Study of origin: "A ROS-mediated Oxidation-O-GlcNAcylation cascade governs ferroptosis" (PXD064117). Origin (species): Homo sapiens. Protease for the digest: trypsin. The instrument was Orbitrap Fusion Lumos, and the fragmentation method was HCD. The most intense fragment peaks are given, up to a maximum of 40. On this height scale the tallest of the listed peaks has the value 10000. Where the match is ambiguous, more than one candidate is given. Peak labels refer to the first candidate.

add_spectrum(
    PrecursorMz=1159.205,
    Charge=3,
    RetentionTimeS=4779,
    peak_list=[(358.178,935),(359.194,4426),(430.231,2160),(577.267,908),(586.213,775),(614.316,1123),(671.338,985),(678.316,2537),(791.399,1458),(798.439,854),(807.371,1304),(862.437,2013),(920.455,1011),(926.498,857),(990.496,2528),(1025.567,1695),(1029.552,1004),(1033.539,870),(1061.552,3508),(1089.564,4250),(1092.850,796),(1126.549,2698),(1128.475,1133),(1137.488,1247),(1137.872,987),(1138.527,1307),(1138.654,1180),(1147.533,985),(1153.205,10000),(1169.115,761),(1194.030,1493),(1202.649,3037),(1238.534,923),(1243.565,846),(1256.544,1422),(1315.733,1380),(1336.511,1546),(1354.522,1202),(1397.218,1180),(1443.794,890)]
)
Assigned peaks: 359.194 -> y3 +PDK; 430.231 -> y4 +A; 577.267 -> y5 +M(ox); 678.316 -> y6 +T; 791.399 -> y7 +I; 862.437 -> y8 +A; 990.496 -> y9 +Q; 1089.564 -> y10 +V; 1202.649 -> y11 +I; 1315.733 -> y12 +L; 1443.794 -> y13 +Q; 1061.552 -> y19^2+; 1169.115 -> y21^2+ +SK; 1354.522 -> b13; 1137.488 -> b21^2+; 1194.030 -> b22^2+ +I; 1243.565 -> b23^2+ +V; 614.316 -> y6-CH4SO; 798.439 -> y8-CH4SO; 926.498 -> y9-CH4SO; 1025.567 -> y10-CH4SO; 1138.654 -> y11-CH4SO; 1029.552 -> y19-CH4SO^2+; 586.213 -> b7-H3PO4; 1256.544 -> b13-H3PO4; 1336.511 -> b13-H2O; 1128.475 -> b21-H2O^2+; 1126.549 -> precursor-H3PO4^3+; 1137.872 -> precursor-CH4SO^3+; 1153.205 -> precursor-H2O^3+; 358.178 -> int(PPY); 671.338 -> int(PKDDSK)
Putative peptide: EASGGDS(ph)PKDDSKPPYSYAQLIVQAITM(ox)APDK
How sure: 0.70
Could also be: EAS(ph)GGDSPKDDSKPPYSYAQLIVQAITM(ox)APDK (confidence 0.15)
The fragments leave the site open.
Protein match: Forkhead box protein K2 (FOXK2, Q01167) | Residues: 246-277 | Organism: Homo sapiens